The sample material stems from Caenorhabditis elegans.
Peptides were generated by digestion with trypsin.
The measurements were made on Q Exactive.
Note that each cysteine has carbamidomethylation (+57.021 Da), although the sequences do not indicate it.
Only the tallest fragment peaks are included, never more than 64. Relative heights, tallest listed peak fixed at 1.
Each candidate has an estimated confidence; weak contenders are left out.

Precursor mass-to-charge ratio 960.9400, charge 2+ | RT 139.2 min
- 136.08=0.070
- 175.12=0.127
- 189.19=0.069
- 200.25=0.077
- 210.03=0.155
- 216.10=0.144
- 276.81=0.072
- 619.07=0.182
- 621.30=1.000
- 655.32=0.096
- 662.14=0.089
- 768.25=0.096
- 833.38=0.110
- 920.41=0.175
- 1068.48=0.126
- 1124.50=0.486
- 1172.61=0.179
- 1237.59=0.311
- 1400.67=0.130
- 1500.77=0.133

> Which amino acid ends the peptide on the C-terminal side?
That is arginine (R).

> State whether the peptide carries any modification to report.
No, none.

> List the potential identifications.
#1 SQFSAYLGFSPDPSFDR 0.99

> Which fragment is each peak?
y5: 621.30
y10: 1124.50
y11: 1237.59
y8: 920.41
b2: 216.10
y12: 1400.67
y1: 175.12
y7: 833.38
imm. Y: 136.08

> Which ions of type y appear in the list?
y1, y5, y7, y8, y10, y11 and y12.

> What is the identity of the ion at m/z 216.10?
The identity of the m/z 216.10 peak is b2: the first 2 residues (SQ), charge 1+.